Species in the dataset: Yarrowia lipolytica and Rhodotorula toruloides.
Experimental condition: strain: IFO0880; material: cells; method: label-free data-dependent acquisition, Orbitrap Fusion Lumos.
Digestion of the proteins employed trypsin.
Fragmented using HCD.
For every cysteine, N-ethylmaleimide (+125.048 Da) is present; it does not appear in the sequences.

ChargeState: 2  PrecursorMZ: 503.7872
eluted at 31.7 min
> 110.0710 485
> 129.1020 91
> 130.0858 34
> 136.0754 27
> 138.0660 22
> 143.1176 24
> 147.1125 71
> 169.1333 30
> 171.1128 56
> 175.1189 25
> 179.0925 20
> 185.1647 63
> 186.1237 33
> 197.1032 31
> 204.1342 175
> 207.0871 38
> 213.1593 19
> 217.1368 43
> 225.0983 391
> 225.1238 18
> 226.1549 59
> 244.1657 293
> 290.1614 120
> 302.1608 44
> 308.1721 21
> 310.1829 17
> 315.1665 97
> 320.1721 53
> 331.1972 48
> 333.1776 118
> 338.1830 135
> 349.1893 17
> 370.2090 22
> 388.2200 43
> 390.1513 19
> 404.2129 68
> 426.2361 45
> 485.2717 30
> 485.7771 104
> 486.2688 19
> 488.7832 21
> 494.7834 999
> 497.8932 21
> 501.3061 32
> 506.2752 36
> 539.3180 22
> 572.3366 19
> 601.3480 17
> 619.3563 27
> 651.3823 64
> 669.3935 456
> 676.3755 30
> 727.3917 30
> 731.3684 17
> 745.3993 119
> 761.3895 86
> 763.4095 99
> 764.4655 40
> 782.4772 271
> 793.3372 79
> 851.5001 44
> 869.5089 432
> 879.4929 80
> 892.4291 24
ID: HSLPALGSPK
How sure: 99%
Modifications: none; Calculated mass: 1005.5607 Da; Precursor error: -0.9 ppm; Matched intensity: 75%; Backbone bonds with an ion: 9 of 9; Order not shown by the fragments: none
Ion assignments:
147.1125 y1+
244.1657 y2+
331.1972 y3+
388.2200 y4+
501.3061 y5+
572.3366 y6+
669.3935 y7+
782.4772 y8+
869.5089 y9+
225.0983 b2+
338.1830 b3+
506.2752 b5+
619.3563 b6+
310.1829 b6++
676.3755 b7+
763.4095 b8+
129.1020 y1-H2O+
130.0858 y1-NH3+
226.1549 y2-H2O+
370.2090 y4-H2O+
651.3823 y7-H2O+
764.4655 y8-H2O+
851.5001 y9-H2O+
207.0871 b2-H2O+
320.1721 b3-H2O+
601.3480 b6-H2O+
745.3993 b8-H2O+
197.1032 a2+
494.7834 precursor-H2O++
143.1176 int. LG-CO
171.1128 int. LG
426.2361 int. PALGS
110.0710 immonium H